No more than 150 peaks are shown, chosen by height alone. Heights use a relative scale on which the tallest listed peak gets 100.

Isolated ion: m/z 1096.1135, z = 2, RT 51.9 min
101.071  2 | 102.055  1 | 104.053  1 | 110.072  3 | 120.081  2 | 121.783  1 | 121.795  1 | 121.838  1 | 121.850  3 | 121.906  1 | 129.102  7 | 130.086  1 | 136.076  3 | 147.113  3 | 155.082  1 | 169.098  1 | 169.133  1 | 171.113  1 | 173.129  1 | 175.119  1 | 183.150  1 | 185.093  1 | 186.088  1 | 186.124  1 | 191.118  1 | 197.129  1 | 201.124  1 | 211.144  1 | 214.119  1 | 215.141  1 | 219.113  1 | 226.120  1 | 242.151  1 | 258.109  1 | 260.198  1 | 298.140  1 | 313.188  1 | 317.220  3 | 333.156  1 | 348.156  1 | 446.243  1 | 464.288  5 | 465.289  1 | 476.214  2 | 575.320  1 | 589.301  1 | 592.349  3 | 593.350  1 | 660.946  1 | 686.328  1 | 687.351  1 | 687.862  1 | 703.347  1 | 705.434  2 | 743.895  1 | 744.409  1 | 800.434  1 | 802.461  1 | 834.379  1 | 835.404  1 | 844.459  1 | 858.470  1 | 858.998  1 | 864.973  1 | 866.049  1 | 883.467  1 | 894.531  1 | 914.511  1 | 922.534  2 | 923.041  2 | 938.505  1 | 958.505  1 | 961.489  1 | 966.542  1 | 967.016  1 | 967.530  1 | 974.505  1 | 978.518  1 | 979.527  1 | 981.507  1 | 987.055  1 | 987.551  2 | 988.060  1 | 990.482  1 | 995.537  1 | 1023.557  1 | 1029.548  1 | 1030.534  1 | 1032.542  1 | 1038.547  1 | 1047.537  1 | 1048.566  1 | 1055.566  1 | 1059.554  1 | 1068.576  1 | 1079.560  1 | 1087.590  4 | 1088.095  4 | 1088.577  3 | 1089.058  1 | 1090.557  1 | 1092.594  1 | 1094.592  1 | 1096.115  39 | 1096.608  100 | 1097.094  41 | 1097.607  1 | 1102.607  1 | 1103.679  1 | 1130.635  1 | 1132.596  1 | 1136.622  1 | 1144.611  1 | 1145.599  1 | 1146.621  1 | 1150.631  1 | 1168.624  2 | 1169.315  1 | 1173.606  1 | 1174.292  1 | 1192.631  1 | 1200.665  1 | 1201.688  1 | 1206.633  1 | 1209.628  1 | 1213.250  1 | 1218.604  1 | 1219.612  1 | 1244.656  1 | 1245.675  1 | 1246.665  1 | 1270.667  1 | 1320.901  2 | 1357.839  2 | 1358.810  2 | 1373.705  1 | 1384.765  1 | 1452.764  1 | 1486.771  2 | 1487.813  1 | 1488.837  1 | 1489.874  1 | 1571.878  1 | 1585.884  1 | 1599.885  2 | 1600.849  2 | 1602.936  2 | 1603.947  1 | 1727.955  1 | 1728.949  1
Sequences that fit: {"AFEQLNMGVVRQLLQFGIK": 0.99}
PTMs: none | Precursor error: +6.4 ppm | Bonds covered: 14 of 18 | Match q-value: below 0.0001 | Taxon: Akkermansia muciniphila | Order not fixed by the main ion series: A1-F2, G8-V9, V10-Q12
Peaks accounted for:
1096.608: p 2+ 13C
1096.115: p 2+
129.102: y1-H2O
464.288: y4
1087.590: p-NH3 2+
1088.095: p-NH3 2+ 13C
317.220: y3
147.113: y1
592.349: y5
120.081: immonium F
923.041: y16 2+ 13C
987.551: y17 2+ 13C
1599.885: b14
1357.839: y12
1486.771: b13
476.214: b4
101.071: immonium Q
922.534: y16 2+
1602.936: y14
705.434: y6
130.086: y1-NH3
1603.947: y14 13C
219.113: b2
465.289: y4 13C
1728.949: b15 13C
589.301: b5
348.156: b3
987.055: y17 2+
191.118: a2
1727.955: b15
743.895: b13 2+
575.320: y5-NH3
1571.878: a14
703.347: b6
260.198: y2
990.482: b9
686.328: b6-NH3
1373.705: b12
834.379: b7
333.156: internal QFG
593.350: y5 13C
102.055: immonium E
1585.884: y14-NH3
104.053: immonium M
446.243: internal LQFG
800.434: b14 2+
687.351: b12 2+
988.060: y17 2+ 13C2

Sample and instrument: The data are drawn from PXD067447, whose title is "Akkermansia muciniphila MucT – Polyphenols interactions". Species sampled: Akkermansia muciniphila ATCC BAA-835. Recorded for this sample: strain: MucT (ATCC BAA-835); material: cells; medium: basal medium; treatment: vehicle control; time: 21 h. Proteolytic enzyme: trypsin. For these measurements the instrument was Orbitrap Exploris 480 and fragmentation was done by HCD.